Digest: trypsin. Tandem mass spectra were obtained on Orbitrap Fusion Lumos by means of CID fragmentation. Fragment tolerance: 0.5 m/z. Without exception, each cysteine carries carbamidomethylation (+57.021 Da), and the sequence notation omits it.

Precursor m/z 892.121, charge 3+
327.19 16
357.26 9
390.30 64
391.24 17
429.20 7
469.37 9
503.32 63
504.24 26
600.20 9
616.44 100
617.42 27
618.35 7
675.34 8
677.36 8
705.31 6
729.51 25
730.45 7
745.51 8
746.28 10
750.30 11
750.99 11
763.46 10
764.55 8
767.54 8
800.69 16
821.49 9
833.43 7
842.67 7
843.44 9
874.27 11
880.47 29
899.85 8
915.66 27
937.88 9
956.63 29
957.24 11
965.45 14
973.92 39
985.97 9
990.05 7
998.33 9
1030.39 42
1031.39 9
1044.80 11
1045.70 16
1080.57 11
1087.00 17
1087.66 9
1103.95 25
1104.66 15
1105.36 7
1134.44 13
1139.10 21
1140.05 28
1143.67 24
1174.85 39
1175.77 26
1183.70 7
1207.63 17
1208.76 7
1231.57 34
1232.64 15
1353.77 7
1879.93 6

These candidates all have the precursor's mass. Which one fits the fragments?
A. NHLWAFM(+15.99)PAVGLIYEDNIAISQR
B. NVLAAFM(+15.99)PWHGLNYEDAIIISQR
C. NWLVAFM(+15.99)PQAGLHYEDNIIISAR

B; NVLAAFM(+15.99)PWHGLNYEDAIIISQR. Matched b and y fragment ions: 11 for A, 25 for B and 6 for C.

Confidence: near certain
Assignments:
y3	390.30
y4	503.32
y6	729.51
y7	800.69
y8	915.66
y9	1044.80
y10	1207.63
y16++	956.63
y18++	1103.95
y19++	1139.10
y20++	1174.85
y21++	1231.57
y21+++	821.49
b3	327.19
b5	469.37
b7	763.46
b10	1183.70
b12	1353.77
b12++	677.36
b15++	880.47
b16++	937.88
b17++	973.92
b19++	1087.00
b7-H2O	745.51
b8-NH3	843.44
y5 or b6	616.44
y13++ or b7-NH3	746.28
y17++ or b18++	1030.39
y3 iso1	391.24
y4 iso1	504.24
y6 iso1	730.45
y10 iso1	1208.76